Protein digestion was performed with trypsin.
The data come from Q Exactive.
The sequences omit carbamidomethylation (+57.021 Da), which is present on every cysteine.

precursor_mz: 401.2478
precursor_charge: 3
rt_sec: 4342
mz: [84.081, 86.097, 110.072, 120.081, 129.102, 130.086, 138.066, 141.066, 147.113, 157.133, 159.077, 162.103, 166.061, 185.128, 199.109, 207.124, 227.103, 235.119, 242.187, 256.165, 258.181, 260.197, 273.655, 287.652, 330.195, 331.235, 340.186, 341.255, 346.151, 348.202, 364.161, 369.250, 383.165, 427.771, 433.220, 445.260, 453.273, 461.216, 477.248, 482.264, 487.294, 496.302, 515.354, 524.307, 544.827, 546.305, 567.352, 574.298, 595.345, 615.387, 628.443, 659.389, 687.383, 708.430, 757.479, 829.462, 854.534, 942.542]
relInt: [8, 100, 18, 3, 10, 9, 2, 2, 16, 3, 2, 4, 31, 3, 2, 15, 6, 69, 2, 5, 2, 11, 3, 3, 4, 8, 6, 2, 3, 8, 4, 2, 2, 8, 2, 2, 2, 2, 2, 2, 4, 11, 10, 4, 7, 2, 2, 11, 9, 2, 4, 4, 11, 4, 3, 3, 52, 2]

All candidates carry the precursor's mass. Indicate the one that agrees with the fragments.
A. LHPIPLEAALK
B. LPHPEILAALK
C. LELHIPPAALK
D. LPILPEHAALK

B, LPHPEILAALK. Matched ions (b and y): 8 for A, 17 for B, 5 for C and 6 for D.

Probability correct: 99%
Matched peaks:
- 86.097: Imm-L/I
- 235.119: internal PH
- 854.534: y8
- 110.072: Imm-H
- 147.113: y1
- 207.124: internal PH-CO
- 574.298: b5
- 496.302: y9++
- 260.197: y2
- 687.383: b6
- 129.102: y1-H2O
- 515.354: y5
- 130.086: y1-NH3
- 595.345: internal PEILAA
- 348.202: b3
- 84.081: Imm-K-NH3
- 427.771: y8++
- 331.235: y3
- 544.827: y10++
- 340.186: internal PEI
- 227.103: internal PE
- 256.165: internal LAA
- 628.443: y6
- 659.389: a6
- 364.161: internal HPE
- 330.195: b3-H2O
- 524.307: internal PEILA
- 487.294: y9-H2O++
- 185.128: internal LA
- 157.133: internal LA-CO
- 346.151: internal HPE-H2O
- 757.479: y7
- 287.652: b5++
- 199.109: internal PE-CO
- 477.248: internal HPEI
- 453.273: internal PEIL
- 461.216: internal PHPE
- 258.181: y5++
- 369.250: internal ILAA
- 942.542: b9
- 445.260: b4
- 242.187: y2-H2O
- 546.305: a5